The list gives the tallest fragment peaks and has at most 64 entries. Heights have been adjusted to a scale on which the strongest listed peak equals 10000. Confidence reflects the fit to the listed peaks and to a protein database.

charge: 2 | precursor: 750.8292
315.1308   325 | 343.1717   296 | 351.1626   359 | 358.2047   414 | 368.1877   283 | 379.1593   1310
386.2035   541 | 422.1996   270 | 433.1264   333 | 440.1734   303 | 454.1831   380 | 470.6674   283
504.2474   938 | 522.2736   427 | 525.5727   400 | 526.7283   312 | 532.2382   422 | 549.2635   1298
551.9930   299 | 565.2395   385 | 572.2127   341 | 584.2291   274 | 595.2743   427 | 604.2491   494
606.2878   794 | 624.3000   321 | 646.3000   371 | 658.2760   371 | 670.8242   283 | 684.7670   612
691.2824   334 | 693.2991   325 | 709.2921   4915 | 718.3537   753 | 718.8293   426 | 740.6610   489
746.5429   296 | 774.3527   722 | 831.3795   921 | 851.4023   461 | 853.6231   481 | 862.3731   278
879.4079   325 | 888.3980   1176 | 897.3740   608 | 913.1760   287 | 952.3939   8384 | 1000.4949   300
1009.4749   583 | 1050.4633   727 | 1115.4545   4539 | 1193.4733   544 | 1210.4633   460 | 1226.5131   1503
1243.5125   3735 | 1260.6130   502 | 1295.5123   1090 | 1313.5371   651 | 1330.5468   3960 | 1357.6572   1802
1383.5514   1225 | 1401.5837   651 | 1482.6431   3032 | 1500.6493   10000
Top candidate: VASQYGWSGNM[+15.9949]ER
Estimated confidence: 99%
Other possibilities: none in contention
Molecular formula: C63H93N19O22S; Theoretical neutral mass: 1499.6463 Da; Mass error: -1.7 ppm; Share of listed intensity explained: 65%; Bond coverage: 9 of 12; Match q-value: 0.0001; Species: Mus musculus; Observed mass: 1499.644 Da; Termini: one end was not made by the enzyme
Annotation: 565.2395 -> y4, 709.2921 -> y6 +SG, 952.3939 -> y8 +GW, 1115.4545 -> y9 +Y, 1243.5125 -> y10 +Q, 1330.5468 -> y11 +S, 1401.5837 -> y12 +A, 386.2035 -> b4, 549.2635 -> b5 +Y, 606.2878 -> b6 +G, 1050.4633 -> b10, 604.2491 -> y5-H2O, 691.2824 -> y6-H2O, 831.3795 -> y7-CH4SO, 888.3980 -> y8-CH4SO, 532.2382 -> b5-NH3, 774.3527 -> b7-H2O, 862.3731 -> b8-NH3, 718.8293 -> p-CH4SO^2, 1500.6493 -> p, 379.1593 -> SQY internal

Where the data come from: The sample was sourced from Mus musculus. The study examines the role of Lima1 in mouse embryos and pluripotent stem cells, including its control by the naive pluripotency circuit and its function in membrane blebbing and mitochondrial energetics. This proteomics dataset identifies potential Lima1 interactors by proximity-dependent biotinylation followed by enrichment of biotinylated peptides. Recorded for this sample: treatment: proximity-dependent biotinylation of Lima1 interactors; extract: anti-biotin antibody enrichment of biotinylated peptides. Proteolysis was carried out with trypsin. Run on timsTOF Pro. Peaks come from MaxQuant's processed lists, in which most multiply charged fragments are given as 1+.